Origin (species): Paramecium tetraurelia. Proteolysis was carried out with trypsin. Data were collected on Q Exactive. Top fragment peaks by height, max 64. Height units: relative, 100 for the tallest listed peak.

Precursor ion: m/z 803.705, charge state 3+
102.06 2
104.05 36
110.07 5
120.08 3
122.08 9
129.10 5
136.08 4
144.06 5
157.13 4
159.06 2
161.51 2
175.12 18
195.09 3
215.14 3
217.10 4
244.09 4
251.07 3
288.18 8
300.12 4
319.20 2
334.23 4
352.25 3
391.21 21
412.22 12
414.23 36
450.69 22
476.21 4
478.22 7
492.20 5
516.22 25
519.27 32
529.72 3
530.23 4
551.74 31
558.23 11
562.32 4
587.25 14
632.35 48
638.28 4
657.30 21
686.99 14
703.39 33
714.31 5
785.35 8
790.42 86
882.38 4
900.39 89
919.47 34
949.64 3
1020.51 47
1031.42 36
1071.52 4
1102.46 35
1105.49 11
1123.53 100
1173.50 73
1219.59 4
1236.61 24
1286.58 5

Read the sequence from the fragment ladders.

Precursor record: m/z 803.705 | charge 3+ | neutral mass 2408.093 Da.

Here is the y series, read from the C-terminus and starting from water plus a proton (19.018):
y1 175.12: +156.10 = R
y3 391.21: +216.09 = a gap, perhaps C + L/I, or D + T, or E + S
y4 519.27: +128.06 = Q
y5 632.35: +113.08 = L/I
y6 703.39: +71.04 = A
y7 790.42: +87.03 = S
y8 919.47: +129.05 = E
y9 1020.51: +101.04 = T
y10 1123.53: +103.02 = C
y11 1236.61: +113.08 = L/I
Gap between the last y ion and the whole peptide (MH+): 1172.49 = a gap, not read here

b series, read from the N-terminus, starting from a proton (1.007):
b? 558.23: +557.22 = a gap, not read here
b? 657.30: +99.07 = V
b? 714.31: +57.01 = G
b? 785.35: +71.04 = A
b? 900.39: +115.04 = D
b? 1031.42: +131.03 = M
b? 1102.46: +71.04 = A
b? 1173.50: +71.04 = A
b? 1286.58: +113.08 = L/I

Result: {557.22}VGADMAALCTESALQ{216.09}R, incomplete where a mass is shown. L stands for leucine or isoleucine, which have the same mass.

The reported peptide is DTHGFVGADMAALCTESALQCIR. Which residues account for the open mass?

- DTHGF: calculated 557.223, observed 557.22
- CI: calculated 216.093, observed 216.09
The whole peptide comes to 2408.092 Da, against 2408.093 measured.

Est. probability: 0.99
Peak assignments:
E immonium: 102.06
M immonium: 104.05
H immonium: 110.07
F immonium: 120.08
y1: 175.12
internal-LC: 217.10
internal-GAD: 244.09
y3: 391.21
b9^2+: 450.69
b10^2+: 516.22
y4: 519.27
a5: 530.23
b11^2+: 551.74
b5: 558.23
b12^2+: 587.25
y5: 632.35
b6: 657.30
y6: 703.39
b7: 714.31
b8: 785.35
y7: 790.42
b9-H2O: 882.38
b9: 900.39
y8: 919.47
y9: 1020.51
b10: 1031.42
b11: 1102.46
y10: 1123.53
b12: 1173.50
y11-NH3: 1219.59
y11: 1236.61
b13: 1286.58